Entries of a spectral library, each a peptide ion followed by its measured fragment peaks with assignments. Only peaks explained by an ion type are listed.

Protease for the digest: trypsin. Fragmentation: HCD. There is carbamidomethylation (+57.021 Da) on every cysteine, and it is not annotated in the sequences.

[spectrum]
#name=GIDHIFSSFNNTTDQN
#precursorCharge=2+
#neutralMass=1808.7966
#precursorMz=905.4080
mass  intensity [%]  annotation
217.081  12  internal TD
243.110  44  y2-H2O
244.092  100  y2-NH3
261.119  26  y2
359.122  14  y3-NH3
395.201  25  a4
423.201  48  b4
508.287  32  a5
536.285  65  b5
683.349  39  b6
766.358  13  b14-H2O++
770.376  28  b7
839.406  15  b8-H2O
857.404  17  b8
1004.469  12  b9
1005.474  13  b9 M+1
1118.524  27  b10
1549.679  25  b14
Assignment confidence: almost certain, 99%

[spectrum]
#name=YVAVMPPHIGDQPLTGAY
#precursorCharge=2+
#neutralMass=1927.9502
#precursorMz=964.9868
mass  intensity [%]  annotation
182.082  13  y1
230.113  10  internal TGA
235.144  75  a2
253.120  9  y2
263.138  64  b2
270.181  13  internal VAV
334.176  100  b3
405.253  25  a4
411.191  14  y4
433.247  34  b4
564.283  10  b5
617.305  17  internal PPHIGD
1171.584  32  y11
1308.618  13  b12
1365.675  62  y13
1496.732  21  y14
Assignment confidence: almost certain, 99%